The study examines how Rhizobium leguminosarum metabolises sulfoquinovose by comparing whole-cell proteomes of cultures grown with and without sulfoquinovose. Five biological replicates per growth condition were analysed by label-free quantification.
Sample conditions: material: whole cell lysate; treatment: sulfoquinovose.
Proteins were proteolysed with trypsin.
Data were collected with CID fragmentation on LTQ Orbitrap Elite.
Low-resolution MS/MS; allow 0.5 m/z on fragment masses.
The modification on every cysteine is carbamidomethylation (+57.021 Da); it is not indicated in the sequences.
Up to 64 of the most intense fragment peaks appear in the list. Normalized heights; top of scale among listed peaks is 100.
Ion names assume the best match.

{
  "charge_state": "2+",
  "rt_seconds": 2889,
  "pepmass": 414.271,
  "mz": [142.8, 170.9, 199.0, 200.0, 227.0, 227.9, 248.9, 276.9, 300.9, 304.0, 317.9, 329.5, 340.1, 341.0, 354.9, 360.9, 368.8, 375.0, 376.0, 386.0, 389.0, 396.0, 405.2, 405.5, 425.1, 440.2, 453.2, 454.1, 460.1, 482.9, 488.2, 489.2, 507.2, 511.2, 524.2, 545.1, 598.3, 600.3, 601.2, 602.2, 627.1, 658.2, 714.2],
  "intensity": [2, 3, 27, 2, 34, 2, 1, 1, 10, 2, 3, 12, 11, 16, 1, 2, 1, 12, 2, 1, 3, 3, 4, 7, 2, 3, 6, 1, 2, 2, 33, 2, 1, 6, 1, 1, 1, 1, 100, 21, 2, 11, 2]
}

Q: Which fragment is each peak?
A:
* 375.0 = y3+
* 488.2 = y4+
* 601.2 = y5+
* 300.9 = y5++
* 227.0 = b2+
* 340.1 = b3+
* 453.2 = b4+
* 199.0 = a2+
* 425.1 = a4+
* 405.2 = precursor-H2O++
* 376.0 = y3+ M+1
* 454.1 = b4+ M+1
* 489.2 = y4+ M+1
* 602.2 = y5+ M+1

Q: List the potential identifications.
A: LILIAER
Match confidence: 95%
Close rivals: none close

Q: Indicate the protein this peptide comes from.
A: C4-dicarboxylate transport transcriptional regulatory protein DctD (GGE16_002525, A0AAE2SWG8, Rhizobium leguminosarum), residues 112 to 118; it is shared, with other genes numbering 33.

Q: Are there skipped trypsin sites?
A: Zero missed sites.

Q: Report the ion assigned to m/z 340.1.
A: At m/z 340.1: b3+, corresponding to the first 3 residues (LIL), charge 1+.

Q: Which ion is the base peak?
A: m/z 601.2, ion y5+, the last 5 residues (LIAER), charge 1+.